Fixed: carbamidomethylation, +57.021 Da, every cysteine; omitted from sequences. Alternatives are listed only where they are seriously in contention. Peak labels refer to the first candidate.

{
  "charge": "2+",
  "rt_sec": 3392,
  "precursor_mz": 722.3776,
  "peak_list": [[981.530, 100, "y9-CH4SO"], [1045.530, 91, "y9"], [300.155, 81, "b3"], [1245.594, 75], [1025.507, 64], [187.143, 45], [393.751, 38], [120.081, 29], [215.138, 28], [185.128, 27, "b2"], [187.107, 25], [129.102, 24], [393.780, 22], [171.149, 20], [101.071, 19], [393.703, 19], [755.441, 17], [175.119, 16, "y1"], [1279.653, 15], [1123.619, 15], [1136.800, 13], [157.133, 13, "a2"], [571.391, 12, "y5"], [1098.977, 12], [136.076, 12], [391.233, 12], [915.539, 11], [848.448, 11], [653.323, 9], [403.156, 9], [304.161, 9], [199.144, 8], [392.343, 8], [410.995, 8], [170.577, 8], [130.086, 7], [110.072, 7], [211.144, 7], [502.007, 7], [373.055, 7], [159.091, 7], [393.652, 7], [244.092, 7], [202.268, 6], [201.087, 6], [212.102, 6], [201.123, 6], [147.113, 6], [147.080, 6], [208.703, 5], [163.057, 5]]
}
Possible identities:
1. LADVPDM(ox)DIVALR (90%)
Modifications: oxidation on M7 | Formula: C62H106N16O21S | Cleavages seen: 5 of 12 | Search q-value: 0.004 | Observed mass: 1442.741 Da | Stretches of unproven order: L1-A2, P5-D8, I9-L12

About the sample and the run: Sampled organism(s): Schistosoma mansoni. Conditions of this sample: material: esophageal fragment of adult worm; time: adult, 45 days after mouse infection. Proteolytic enzyme: trypsin. Instrument for these spectra: Q Exactive HF.